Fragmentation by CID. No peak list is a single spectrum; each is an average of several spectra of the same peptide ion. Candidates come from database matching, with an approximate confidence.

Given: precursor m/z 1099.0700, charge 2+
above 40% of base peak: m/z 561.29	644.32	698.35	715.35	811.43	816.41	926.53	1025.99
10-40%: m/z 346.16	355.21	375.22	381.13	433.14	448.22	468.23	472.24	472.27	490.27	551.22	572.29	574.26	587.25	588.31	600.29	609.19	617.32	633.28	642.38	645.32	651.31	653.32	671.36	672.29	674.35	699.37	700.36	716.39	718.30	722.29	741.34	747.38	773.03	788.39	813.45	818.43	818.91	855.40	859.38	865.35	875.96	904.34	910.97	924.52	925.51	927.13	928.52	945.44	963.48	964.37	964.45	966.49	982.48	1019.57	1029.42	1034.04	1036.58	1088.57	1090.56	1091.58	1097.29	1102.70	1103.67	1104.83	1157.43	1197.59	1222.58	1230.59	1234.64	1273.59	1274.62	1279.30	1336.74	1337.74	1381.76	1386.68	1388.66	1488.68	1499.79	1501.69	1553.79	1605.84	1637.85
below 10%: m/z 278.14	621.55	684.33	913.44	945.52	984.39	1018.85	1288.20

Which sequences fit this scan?
#1 TGFAAIHLIYFFTAGPDEVK: high, 99%

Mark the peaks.
a3 at 278.14, y3 at 375.22, b5 at 448.22, y4-H2O at 472.24, b6 at 561.29, y6 at 644.32, y6 iso1 at 645.32, b7 at 698.35, b7 iso1 at 699.37, b7 iso2 at 700.36, y7 at 715.35, b8 at 811.43, y8 at 816.41, y14^2+ at 818.91, y16^2+ at 910.97, b9 at 924.52, y9-H2O at 945.44, y9 at 963.48, b19^2+ at 1025.99, p-NH3^2+ at 1090.56, b11 at 1234.64, y11 at 1273.59, b12 at 1381.76, y12 at 1386.68, y13 at 1499.79, b14 at 1553.79

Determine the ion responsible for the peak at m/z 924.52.
At m/z 924.52: b9, corresponding to the first 9 residues (TGFAAIHLI), charge 1+.